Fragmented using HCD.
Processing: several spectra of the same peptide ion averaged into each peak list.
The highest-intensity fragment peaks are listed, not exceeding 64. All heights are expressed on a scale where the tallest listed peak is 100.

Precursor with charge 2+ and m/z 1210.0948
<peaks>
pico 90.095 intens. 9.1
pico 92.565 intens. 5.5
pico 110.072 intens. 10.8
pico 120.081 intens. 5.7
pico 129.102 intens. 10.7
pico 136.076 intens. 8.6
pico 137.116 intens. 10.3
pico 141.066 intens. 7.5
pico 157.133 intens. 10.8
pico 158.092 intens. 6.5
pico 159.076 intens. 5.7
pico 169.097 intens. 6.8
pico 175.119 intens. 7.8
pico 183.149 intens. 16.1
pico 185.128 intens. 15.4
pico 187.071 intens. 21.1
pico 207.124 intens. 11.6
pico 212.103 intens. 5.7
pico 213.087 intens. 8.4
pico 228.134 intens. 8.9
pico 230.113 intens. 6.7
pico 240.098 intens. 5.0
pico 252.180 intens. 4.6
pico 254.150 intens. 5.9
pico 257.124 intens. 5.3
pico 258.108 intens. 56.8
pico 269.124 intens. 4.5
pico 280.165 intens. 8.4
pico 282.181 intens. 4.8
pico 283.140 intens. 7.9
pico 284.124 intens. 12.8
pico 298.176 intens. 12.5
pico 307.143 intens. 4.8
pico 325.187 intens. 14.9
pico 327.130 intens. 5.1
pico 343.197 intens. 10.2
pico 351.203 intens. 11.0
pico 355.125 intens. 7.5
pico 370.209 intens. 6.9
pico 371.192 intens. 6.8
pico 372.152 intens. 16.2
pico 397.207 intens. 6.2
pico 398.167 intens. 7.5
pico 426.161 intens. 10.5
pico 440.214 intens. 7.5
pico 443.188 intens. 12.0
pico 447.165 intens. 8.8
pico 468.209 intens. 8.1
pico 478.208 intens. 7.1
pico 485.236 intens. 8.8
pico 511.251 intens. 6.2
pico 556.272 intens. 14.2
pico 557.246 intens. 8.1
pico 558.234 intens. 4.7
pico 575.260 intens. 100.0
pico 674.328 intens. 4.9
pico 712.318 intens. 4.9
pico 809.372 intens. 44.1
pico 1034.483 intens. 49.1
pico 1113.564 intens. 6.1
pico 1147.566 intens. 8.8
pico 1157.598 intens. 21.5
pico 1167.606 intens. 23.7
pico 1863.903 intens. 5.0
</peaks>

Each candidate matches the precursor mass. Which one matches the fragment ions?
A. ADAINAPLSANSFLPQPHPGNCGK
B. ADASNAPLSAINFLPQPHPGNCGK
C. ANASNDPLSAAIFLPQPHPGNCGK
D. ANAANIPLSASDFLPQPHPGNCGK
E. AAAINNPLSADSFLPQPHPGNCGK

A (ADAINAPLSANSFLPQPHPGNCGK).

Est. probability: 99%
Annotation:
m/z 110.072: immonium H
m/z 120.081: immonium F
m/z 129.102: y(1)-H2O
m/z 157.133: int. AI-CO
m/z 159.076: a(2)
m/z 169.097: int. AP
m/z 185.128: int. AI
m/z 187.071: b(2)
m/z 228.134: int. IN
m/z 230.113: a(3)
m/z 240.098: b(3)-H2O
m/z 258.108: b(3)
m/z 269.124: int. PGN
m/z 280.165: int. PLS-H2O
m/z 282.181: int. APL
m/z 283.140: int. NAP
m/z 298.176: int. PLS
m/z 307.143: y(3)
m/z 343.197: a(4)
m/z 370.209: int. AINA
m/z 371.192: b(4)
m/z 468.209: b(5)-NH3
m/z 478.208: y(5)
m/z 485.236: b(5)
m/z 556.272: b(6)
m/z 558.234: y(6)-NH3
m/z 575.260: y(6)
m/z 712.318: y(7)
m/z 809.372: y(8)
m/z 1034.483: y(10)
m/z 1147.566: y(11)
m/z 1863.903: y(18)